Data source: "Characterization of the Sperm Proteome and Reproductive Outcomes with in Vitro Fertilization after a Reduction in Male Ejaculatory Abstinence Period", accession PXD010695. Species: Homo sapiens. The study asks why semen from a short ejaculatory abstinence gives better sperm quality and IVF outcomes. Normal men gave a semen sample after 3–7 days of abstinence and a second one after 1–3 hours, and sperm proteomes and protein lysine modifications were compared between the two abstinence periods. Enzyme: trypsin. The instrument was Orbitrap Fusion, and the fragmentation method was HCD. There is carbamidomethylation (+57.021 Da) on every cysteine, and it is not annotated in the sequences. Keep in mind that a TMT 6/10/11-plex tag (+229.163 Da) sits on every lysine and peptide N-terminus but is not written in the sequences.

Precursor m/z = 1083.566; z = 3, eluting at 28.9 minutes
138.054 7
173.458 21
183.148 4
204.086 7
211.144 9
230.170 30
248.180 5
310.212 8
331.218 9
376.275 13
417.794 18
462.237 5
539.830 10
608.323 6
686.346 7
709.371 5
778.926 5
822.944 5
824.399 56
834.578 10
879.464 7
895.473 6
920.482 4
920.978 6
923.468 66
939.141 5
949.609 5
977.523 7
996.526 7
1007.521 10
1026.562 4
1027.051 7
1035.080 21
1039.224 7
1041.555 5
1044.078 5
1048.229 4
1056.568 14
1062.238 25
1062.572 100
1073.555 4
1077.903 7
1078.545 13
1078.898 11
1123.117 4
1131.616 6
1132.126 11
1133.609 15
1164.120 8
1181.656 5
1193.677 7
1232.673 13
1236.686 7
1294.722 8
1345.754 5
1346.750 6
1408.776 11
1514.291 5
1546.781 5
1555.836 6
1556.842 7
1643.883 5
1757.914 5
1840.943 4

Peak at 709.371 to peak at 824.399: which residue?
Here the gap is 115.028, a match for aspartate (D) with its residue mass of 115.027.

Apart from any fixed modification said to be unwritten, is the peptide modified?
Yes, it bears oxidation on M11.

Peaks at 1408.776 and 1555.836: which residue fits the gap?
It works out to 147.060, which fits phenylalanine (F) (residue mass 147.068).

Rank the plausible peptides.
TYNTDVPLVLM[Oxidation]NSFNTDEDTKK
Confidence: very strong

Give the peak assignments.
b6 at 923.468 | b5 at 824.399 | intact tag at 230.170 | precursor-CH4SO³⁺ at 1062.238 | y3²⁺ at 417.794 | b8 at 1133.609 | b9 at 1232.673 | y1 at 376.275 | y8 at 1408.776 | y5²⁺ at 539.830 | y3 at 834.578 | b1 at 331.218 | y7 at 1294.722 | int(VPL) at 310.212 | y6 at 1193.677 | precursor-NH3³⁺ at 1077.903 | y9+i at 1556.842 | b10+i at 1346.750 | b3 at 608.323 | a6 at 895.473 | y9 at 1555.836 | b10 at 1345.754 | b4 at 709.371 | y4 at 949.609 | b14 at 1840.943

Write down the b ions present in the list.
b1, b3, b4, b5, b6, b8, b9, b10 and b14.

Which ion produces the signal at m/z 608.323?
It is b3 at m/z 608.323: the first 3 residues (TYN), charge 1+.

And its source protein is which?
UTP--glucose-1-phosphate uridylyltransferase (UGP2, Q16851), residues 152 to 173.

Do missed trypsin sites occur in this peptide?
Yes: after K21 (1 in all).